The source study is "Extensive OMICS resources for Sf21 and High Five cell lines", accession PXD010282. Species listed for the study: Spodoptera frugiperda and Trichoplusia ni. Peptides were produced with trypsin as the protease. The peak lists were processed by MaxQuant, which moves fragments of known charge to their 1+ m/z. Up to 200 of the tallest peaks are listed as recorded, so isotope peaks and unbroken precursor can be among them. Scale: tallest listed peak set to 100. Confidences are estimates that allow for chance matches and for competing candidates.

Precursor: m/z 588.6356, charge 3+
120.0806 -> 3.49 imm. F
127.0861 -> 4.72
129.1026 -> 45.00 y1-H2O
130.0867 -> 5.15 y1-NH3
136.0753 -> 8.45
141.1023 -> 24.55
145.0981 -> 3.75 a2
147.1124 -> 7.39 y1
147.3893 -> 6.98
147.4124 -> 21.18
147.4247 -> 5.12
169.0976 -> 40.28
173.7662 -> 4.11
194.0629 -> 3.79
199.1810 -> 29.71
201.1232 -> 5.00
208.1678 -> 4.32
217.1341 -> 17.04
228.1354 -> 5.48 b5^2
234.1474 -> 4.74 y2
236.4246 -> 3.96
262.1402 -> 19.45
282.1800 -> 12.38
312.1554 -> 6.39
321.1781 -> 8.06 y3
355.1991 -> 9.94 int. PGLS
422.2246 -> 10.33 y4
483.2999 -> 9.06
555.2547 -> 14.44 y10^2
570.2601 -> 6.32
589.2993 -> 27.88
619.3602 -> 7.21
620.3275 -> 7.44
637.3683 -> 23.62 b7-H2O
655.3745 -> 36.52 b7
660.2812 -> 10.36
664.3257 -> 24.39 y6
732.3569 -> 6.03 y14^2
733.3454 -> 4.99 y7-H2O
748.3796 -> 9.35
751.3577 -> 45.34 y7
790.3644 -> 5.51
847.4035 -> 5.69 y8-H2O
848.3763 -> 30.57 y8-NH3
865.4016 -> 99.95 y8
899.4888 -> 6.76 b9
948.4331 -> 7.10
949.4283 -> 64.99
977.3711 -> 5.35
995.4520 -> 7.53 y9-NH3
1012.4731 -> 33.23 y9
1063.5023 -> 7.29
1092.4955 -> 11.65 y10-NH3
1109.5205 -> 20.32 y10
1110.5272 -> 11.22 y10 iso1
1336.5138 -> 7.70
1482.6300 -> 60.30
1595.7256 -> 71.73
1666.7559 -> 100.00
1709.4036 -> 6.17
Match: ATKPGLSPFNSNQTSSK
Reliability: 99%
Mods: none; Explained intensity: 43%; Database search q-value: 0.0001; Observed mass: 1762.885 Da; Residues the ladder does not order: A1-K3, P4-G5, L6-S7, N12-Q13